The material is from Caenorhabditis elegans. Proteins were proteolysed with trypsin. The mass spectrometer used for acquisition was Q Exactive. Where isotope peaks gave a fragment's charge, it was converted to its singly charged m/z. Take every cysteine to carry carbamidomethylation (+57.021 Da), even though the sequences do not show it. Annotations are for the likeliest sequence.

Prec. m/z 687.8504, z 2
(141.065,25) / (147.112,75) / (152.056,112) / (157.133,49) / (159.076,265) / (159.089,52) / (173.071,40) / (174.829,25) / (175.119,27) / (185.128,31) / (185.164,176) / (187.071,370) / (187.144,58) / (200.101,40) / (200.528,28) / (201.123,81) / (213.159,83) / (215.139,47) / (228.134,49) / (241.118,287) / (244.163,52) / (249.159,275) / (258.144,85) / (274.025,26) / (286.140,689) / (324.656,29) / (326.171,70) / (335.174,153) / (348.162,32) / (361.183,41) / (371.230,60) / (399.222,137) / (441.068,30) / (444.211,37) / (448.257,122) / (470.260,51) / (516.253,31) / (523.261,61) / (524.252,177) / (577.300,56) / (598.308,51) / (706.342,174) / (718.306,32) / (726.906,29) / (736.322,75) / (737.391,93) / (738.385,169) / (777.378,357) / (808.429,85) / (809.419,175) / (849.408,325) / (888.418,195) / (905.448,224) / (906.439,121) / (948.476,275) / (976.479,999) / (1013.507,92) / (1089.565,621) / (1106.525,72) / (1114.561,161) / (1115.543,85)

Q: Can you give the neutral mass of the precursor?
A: It comes to 1373.686 Da, via (m/z − 1.00728) × 2.

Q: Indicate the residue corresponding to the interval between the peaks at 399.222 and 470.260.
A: Taking the difference yields 71.038, in agreement with alanine (A), residue mass 71.037.

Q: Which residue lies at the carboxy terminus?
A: It is lysine (K).

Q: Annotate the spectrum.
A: 976.479 y9; 286.140 b3; 1089.565 y10; 187.071 b2; 777.378 y7; 159.076 a2; 888.418 y8-NH3; 185.164 int. VL-CO; 706.342 y6; 335.174 y3; 399.222 b4; 448.257 y4; 258.144 a3; 213.159 int. VL; 147.112 y1; 371.230 a4; 577.300 y5; 470.260 b5; 157.133 int. LA-CO; 200.101 int. AQ; 185.128 int. LA

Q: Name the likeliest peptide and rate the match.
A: N[Deamidated]AVLAQAEELGMK (secure, 98%)

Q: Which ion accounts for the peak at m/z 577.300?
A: m/z 577.300 represents y5, namely the last 5 residues (ELGMK), charge 1+.

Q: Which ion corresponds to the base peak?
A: m/z: 976.479 | Ion: y9 | Description: the last 9 residues (AQAEELGMK), charge 1+